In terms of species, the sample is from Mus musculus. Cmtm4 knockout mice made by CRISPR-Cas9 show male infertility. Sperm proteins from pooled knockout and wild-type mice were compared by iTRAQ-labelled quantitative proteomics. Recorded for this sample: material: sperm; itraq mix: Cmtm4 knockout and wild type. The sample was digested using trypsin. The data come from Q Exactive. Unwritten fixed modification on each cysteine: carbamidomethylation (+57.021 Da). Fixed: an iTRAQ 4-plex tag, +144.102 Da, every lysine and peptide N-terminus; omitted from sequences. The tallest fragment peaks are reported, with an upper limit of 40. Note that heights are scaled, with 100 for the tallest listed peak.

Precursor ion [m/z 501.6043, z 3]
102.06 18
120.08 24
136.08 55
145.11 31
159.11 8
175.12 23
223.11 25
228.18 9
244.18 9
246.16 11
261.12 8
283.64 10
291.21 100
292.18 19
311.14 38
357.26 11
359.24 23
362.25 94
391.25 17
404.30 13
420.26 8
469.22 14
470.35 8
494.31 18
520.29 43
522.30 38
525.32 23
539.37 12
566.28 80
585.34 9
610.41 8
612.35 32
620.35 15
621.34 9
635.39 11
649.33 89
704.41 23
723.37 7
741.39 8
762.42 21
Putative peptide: FVEELESYAK (prob. 0.99)
Modified residues: only the fixed ones
Chemical formula: C64[13C]6H107N13[15N]2O21
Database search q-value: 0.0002
Stretches of unproven order: none
Fragment assignments:
291.21  y1
362.25  y2
525.32  y3
612.35  y4
741.39  y5
292.18  b1
391.25  b2
520.29  b3
649.33  b4
762.42  b5
723.37  y5-H2O
102.06  imm. E
120.08  imm. F
136.08  imm. Y
145.11  intact tag